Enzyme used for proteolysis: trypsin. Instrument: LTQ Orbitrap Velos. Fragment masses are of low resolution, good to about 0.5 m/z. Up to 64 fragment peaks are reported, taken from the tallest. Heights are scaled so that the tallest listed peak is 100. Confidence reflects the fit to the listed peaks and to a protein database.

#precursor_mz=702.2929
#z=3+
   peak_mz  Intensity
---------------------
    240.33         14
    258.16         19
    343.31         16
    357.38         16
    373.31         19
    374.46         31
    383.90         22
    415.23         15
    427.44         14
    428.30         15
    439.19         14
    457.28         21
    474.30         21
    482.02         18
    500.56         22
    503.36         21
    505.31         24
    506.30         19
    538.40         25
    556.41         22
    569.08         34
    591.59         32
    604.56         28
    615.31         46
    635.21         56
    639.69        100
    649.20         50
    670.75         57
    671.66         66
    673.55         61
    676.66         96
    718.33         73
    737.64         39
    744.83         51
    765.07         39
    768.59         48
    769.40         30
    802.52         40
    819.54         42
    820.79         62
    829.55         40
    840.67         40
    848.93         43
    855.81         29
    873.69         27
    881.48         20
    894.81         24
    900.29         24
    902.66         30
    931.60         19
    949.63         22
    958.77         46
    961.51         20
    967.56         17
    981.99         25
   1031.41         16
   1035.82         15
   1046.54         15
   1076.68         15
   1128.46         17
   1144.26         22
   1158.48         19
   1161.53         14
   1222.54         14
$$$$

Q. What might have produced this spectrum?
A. [Acetyl]-M[Oxidation]EEEHNSNEKENALC[Carbamidomethyl]GR
Certainty: 99%

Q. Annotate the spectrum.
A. 639.69 y11^2+ or y16^3+, 958.77 y16^2+, 819.54 y7, 829.55 y14^2+, 765.07 y13^2+, 505.31 y4, 474.30 y8^2+, 1158.48 b9, 1076.68 y9

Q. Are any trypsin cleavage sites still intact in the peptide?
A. 1; cleavage was missed after K10.

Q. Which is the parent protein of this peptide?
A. Centromere protein O (CENPO, F1N8S4), residues 1 to 17.

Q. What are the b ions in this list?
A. b9.